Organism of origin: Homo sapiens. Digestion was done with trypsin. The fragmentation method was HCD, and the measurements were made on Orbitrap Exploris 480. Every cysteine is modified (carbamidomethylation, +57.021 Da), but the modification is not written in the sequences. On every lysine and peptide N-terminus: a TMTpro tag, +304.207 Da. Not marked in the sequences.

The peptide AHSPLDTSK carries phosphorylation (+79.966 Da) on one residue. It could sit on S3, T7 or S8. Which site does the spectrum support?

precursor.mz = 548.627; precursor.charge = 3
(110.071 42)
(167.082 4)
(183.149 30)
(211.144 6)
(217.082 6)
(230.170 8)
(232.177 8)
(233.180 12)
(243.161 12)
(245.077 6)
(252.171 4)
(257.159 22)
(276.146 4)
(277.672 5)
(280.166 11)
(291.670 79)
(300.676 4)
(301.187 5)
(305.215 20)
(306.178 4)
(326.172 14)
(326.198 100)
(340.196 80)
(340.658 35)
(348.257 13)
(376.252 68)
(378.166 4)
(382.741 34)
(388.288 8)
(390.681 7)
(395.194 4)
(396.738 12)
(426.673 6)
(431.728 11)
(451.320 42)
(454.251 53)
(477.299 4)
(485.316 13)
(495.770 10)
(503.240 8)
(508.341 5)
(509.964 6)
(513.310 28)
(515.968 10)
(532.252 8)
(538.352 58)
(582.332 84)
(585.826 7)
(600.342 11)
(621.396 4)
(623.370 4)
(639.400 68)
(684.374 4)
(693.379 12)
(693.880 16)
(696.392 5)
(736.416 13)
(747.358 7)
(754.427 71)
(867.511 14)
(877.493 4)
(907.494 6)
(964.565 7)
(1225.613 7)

For b3++ at 340.658, y3 at 639.400 and y4 at 754.427, S3 gives a match and placement on T7 gives none. Compatible with y2 at 538.352, y3 at 639.400 and y4 at 754.427: S3. Not compatible: S8. Result: site S3, AHS(+79.97)PLDTSK.

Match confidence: secure, 99%
Marked peaks:
immonium H: 110.07
PL-CO internal: 183.15
PL internal: 211.14
DT internal: 217.08
b2++: 257.16
b3-H3PO4++: 291.67
cleaved tag: 305.22
PLD internal: 326.17
b4-H3PO4++: 340.20
b3++: 340.66
a1: 348.26
b1: 376.25
b5-H3PO4++: 396.74
y1: 451.32
b6-H3PO4++: 454.25
a2: 485.32
b6++: 503.24
b2: 513.31
p-H3PO4+++: 515.97
y2: 538.35
b3-H3PO4: 582.33
y8-H3PO4++: 585.83
y3-H2O: 621.40
y3: 639.40
y4-H2O: 736.42
y4: 754.43
y5: 867.51
b6-H3PO4: 907.49
y6: 964.57